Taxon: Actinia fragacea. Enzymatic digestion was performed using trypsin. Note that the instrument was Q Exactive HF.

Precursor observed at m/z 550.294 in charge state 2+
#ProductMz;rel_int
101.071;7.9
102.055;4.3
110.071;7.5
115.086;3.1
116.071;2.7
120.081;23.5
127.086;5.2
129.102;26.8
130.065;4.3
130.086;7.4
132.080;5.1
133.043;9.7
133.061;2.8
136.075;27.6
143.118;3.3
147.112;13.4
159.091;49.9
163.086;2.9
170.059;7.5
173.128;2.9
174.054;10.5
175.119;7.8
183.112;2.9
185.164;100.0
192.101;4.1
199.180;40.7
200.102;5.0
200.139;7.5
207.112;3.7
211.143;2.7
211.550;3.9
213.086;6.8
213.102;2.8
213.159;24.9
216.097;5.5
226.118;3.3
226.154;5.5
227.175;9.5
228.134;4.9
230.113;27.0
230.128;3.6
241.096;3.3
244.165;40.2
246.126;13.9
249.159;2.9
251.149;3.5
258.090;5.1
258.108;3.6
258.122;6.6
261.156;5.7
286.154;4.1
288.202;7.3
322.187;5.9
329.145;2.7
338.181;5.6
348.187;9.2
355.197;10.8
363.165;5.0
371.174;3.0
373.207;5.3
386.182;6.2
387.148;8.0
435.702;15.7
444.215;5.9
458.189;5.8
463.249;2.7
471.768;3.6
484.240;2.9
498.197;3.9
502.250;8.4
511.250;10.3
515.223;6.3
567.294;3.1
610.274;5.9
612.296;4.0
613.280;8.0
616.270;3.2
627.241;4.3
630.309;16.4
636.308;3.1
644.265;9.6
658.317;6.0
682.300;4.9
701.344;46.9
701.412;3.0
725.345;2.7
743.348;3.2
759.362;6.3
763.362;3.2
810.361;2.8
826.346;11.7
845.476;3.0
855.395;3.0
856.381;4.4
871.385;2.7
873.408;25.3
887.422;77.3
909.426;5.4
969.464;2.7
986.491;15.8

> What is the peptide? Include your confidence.
IVWAQEEPK
Posterior probability: 99%

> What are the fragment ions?
a2 185.164, y7 887.422, imm(W) 159.091, y6 701.344, y2 244.165, int QE-CO 230.113, y1-H2O 129.102, b2 213.159, y5 630.309, y8 986.491, y7-NH3 2+ 435.702, y1 147.112, y3-H2O 355.197, y4 502.250, y5-NH3 613.280, int QEE 387.148, imm(Q) 101.071, y1-NH3 130.086, int WA 258.122, int WAQE 515.223, int WAQ 386.182, y7 2+ 444.215, int AQEE 458.189, y2-H2O 226.154, y3 373.207, int AQ 200.102, imm(E) 102.055, int VW 286.154, y5-H2O 612.296, int WA-CO 230.128, int QE 258.108, y4-H2O 484.240, y8-NH3 969.464, int AQE 329.145

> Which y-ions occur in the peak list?
y1, y2, y3, y4, y5, y6, y7 and y8.

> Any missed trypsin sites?
There are none.